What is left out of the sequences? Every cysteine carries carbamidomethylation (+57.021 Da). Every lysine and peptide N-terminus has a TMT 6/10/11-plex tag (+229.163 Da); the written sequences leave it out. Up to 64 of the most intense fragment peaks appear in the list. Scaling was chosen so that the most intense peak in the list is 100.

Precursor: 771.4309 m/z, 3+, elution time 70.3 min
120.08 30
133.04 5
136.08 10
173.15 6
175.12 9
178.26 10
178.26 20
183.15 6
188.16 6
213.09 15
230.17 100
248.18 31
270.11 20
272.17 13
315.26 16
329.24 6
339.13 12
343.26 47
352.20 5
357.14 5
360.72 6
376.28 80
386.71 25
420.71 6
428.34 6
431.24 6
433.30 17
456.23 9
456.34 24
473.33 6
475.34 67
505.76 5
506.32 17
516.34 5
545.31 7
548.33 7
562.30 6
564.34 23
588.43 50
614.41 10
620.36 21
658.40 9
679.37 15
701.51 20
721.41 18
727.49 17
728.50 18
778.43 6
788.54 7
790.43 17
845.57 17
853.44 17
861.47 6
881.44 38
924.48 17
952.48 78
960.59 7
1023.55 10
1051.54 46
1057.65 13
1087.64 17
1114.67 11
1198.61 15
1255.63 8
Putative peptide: LYNTCAVFGPDGSLLVK
Chance of being right: 0.99
PTMs: only the fixed ones
Monoisotopic mass: 2311.2652 Da
Precursor mass error: +2.5 ppm
Explained intensity: 67%
Backbone bonds with an ion: 16 of 16
From protein: Omega-amidase NIT2 (Nit2, A0A9J7GYQ6)
Protein positions: 113-129
Organism: Cricetulus griseus
Observed mass: 2311.271 Da
Peak identities:
- 120.08: imm(F)
- 133.04: imm(C(cam))
- 136.08: imm(Y)
- 213.09: int PD
- 230.17: cleaved tag
- 270.11: int GPD
- 315.26: a1
- 343.26: b1
- 357.14: int PDGS
- 376.28: y1
- 475.34: y2
- 506.32: b2
- 588.43: y3
- 620.36: b3
- 701.51: y4
- 721.41: b4
- 788.54: y5
- 845.57: y6
- 853.44: a5
- 881.44: b5
- 924.48: a6
- 952.48: b6
- 960.59: y7
- 1023.55: a7
- 1051.54: b7
- 1057.65: y8
- 1114.67: y9
- 1198.61: b8
- 1255.63: b9

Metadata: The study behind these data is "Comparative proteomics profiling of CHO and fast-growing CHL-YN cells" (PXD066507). The material is from Cricetulus griseus. Conditions of this sample: tmt channels: CHO-K1-IgG cells, CHL-YN-IgG cells, lung tissue (triplicates); fraction: 24. The digestion used trypsin. MS instrument: Orbitrap Fusion Lumos | fragmentation: HCD.